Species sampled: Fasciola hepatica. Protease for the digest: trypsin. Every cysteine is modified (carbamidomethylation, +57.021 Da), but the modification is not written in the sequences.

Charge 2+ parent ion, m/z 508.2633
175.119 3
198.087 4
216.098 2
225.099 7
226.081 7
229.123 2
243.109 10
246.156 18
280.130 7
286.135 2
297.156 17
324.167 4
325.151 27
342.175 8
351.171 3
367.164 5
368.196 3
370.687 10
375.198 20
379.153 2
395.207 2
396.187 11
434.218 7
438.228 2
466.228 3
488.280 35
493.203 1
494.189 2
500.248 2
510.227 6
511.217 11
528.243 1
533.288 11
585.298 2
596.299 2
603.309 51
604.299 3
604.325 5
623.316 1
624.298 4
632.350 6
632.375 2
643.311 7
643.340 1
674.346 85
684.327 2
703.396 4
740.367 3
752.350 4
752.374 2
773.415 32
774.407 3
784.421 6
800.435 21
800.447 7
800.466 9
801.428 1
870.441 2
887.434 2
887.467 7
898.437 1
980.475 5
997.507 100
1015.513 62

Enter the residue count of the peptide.
9 residues long.

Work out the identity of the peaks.
175.119 y1 +R; 246.156 y2 +A; 375.198 y3 +E; 488.280 y4 +I; 603.309 y5 +D; 674.346 y6 +A; 773.415 y7 +V; 243.109 b2 +QN; 342.175 b3 +V; 528.243 b5 +AD; 585.298 y5-18; 225.099 b2-18; 226.081 b2-17; 324.167 b3-18; 325.151 b3-17; 395.207 b4-18; 396.187 b4-17; 510.227 b5-18; 511.217 b5-17; 623.316 b6-18; 624.298 b6-17; 752.350 b7-18; 500.248 a5; 1015.513 p

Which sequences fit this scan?
QNVADIEAR
How sure: 0.99

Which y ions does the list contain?
y1, y2, y3, y4, y5, y6 and y7.

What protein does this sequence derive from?
S-syntaxin (D915_005119, A0A4E0R5H0), residues 197 to 205.

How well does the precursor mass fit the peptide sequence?
The error is +2.6 ppm, given a calculated m/z of 508.2620.

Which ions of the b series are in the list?
b2, b3 and b5.